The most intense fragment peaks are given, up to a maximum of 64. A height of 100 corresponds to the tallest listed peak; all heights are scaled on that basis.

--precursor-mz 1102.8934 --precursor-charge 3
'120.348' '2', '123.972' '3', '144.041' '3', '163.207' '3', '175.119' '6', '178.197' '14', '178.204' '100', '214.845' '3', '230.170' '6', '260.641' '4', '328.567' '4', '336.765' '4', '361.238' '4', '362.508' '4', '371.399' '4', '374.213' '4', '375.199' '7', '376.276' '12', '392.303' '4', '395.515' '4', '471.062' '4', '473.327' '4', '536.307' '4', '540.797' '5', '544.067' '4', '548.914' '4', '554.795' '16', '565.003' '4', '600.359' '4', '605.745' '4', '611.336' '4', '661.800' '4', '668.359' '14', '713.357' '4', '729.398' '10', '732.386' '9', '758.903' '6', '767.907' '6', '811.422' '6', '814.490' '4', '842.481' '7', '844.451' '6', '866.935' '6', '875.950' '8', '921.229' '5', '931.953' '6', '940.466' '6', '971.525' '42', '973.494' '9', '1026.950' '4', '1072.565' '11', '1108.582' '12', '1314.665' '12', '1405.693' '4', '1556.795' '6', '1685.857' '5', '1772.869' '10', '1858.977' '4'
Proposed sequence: (tmt)-IQEELEHLNQASEEINQVELQLDEAR - confident, 99%
Calculated monoisotopic mass: 3305.6578 Da
Error: +0.2 ppm
Protein match: SH3 domain-binding protein 5-like (Sh3bp5l, Q99LH9)
Protein's organism: Mus musculus
Observed mass: 3305.658 Da
Stretches of unproven order: I1-E3, N16-Q17, L20-D23, E24-A25
Fragment assignments:
'120.348' '2' (unknown), '123.972' '3' (unknown), '144.041' '3' (unknown), '163.207' '3' (unknown), '175.119' '6' (y1), '178.197' '14' (unknown), '178.204' '100' (unknown), '214.845' '3' (unknown), '230.170' '6' (whole tag), '260.641' '4' (unknown), '328.567' '4' (unknown), '336.765' '4' (unknown), '361.238' '4' (unknown), '362.508' '4' (unknown), '371.399' '4' (unknown), '374.213' '4' (unknown), '375.199' '7' (y3), '376.276' '12' (unknown), '392.303' '4' (unknown), '395.515' '4' (unknown), '471.062' '4' (unknown), '473.327' '4' (unknown), '536.307' '4' (unknown), '540.797' '5' (unknown), '544.067' '4' (unknown), '548.914' '4' (unknown), '554.795' '16' (b7++), '565.003' '4' (unknown), '600.359' '4' (b3), '605.745' '4' (unknown), '611.336' '4' (b8++), '661.800' '4' (unknown), '668.359' '14' (b9++), '713.357' '4' (y6-H2O), '729.398' '10' (b4), '732.386' '9' (b10++), '758.903' '6' (b11-H2O++), '767.907' '6' (b11++), '811.422' '6' (b12++), '814.490' '4' (a5), '842.481' '7' (b5), '844.451' '6' (y7), '866.935' '6' (b13-H2O++), '875.950' '8' (b13++), '921.229' '5' (unknown), '931.953' '6' (b14-NH3++), '940.466' '6' (b14++), '971.525' '42' (b6), '973.494' '9' (y8), '1026.950' '4' (unknown), '1072.565' '11' (y9), '1108.582' '12' (b7), '1314.665' '12' (y11), '1405.693' '4' (unknown), '1556.795' '6' (y13), '1685.857' '5' (unknown), '1772.869' '10' (y15), '1858.977' '4' (unknown)

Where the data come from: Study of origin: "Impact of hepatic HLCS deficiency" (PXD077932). Sample species: Mus musculus. Proteins were subjected to digestion with trypsin. Spectra from Orbitrap Fusion Lumos, fragmentation method HCD.